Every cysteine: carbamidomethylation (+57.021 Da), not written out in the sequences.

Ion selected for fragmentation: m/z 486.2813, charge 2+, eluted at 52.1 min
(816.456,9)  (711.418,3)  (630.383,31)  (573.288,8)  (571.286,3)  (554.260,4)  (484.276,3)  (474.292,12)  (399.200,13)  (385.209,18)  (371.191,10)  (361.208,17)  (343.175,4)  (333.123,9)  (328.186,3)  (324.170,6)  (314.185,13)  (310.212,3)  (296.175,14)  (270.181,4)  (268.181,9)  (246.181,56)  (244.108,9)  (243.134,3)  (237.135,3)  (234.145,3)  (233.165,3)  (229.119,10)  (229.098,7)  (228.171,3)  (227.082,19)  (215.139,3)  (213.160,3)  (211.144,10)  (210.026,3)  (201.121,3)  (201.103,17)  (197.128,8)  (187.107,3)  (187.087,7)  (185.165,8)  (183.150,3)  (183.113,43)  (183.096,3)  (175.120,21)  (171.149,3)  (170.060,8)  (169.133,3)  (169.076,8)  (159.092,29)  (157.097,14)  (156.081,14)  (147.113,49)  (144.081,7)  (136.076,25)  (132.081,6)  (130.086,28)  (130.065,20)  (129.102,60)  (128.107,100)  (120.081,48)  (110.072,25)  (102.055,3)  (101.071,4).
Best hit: [Acetyl]-LWGVIDVK
How sure: near certain, 99%
Runners-up: none close
Elemental formula: C47H74N10O12; Theoretical neutral mass: 970.5488 Da; Precursor neutral mass: 970.548 Da; Residues the ladder does not order: none
Fragment ions:
128.107 → a1
129.102 → y1-H2O
130.086 → y1-NH3
147.113 → y1
157.097 → int. GV
159.092 → Imm-W
185.165 → int. VI-CO
201.121 → int. ID-CO
213.160 → int. VI
228.171 → y2-H2O
229.119 → int. ID
244.108 → int. WG
246.181 → y2
270.181 → int. GVI
314.185 → a2
324.170 → b2-H2O
328.186 → int. VID
343.175 → int. WGV
361.208 → y3
385.209 → int. GVID
399.200 → b3
474.292 → y4
630.383 → y6
816.456 → y7

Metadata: The sample is from Homo sapiens. The sample: material: ejaculated spermatozoa. Proteins were subjected to digestion with trypsin. The fragments were produced by HCD.